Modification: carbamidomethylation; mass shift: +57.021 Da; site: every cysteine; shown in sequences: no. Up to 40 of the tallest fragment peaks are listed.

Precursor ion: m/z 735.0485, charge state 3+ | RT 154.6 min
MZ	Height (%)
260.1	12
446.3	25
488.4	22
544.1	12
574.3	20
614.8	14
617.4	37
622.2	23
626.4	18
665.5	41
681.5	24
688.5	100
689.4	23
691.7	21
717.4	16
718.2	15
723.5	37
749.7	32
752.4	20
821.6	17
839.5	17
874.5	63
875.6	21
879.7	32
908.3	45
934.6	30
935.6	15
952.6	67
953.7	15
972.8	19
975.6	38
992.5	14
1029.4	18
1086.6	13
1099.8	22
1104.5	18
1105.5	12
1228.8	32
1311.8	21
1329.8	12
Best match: LPLDEIASIFETWNQGELK
How sure: 99%
Chemical formula: C101H155N23O32
Theoretical neutral mass: 2202.1208 Da
Error: +1.3 ppm
Explained intensity: 87%
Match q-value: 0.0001
Protein match: 6-phosphogluconate dehydrogenase, NAD(+)-dependent, decarboxylating (gntZ, P12013)
Location: 208-226
Order not shown by the fragments: L1-I6
Explained peaks: 260.1 y2 | 446.3 y4 | 488.4 y8²⁺ | 574.3 y5 | 614.8 b11²⁺ | 617.4 y10-H2O²⁺ | 626.4 y10²⁺ | 665.5 b12²⁺ | 681.5 b6 | 688.5 y6 | 689.4 y6 M+1 | 749.7 b13-H2O²⁺ | 752.4 b7 | 821.6 b8-H2O | 839.5 b8 | 874.5 y7 | 875.6 y7 M+1 | 879.7 b15²⁺ | 908.3 b16²⁺ | 934.6 b9-H2O | 935.6 b9-H2O M+1 | 952.6 b9 | 953.7 b9 M+1 | 972.8 b17²⁺ | 975.6 y8 | 1029.4 b18²⁺ | 1086.6 y9-H2O | 1099.8 b10 | 1104.5 y9 | 1105.5 y9 M+1 | 1228.8 b11 | 1311.8 b12-H2O | 1329.8 b12

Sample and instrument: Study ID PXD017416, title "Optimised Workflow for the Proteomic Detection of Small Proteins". Sample origin: Bacillus subtilis subsp. subtilis str. 168. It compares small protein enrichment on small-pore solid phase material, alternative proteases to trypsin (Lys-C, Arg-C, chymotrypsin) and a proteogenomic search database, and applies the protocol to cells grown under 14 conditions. Recorded for this sample: strain: 168 trp+; material: cells; extract: trypsin digest; method: LTQ Orbitrap Elite, CID. The proteins were cleaved with trypsin. The fragments were produced by CID. The fragment scans are low resolution (about ±0.5 m/z).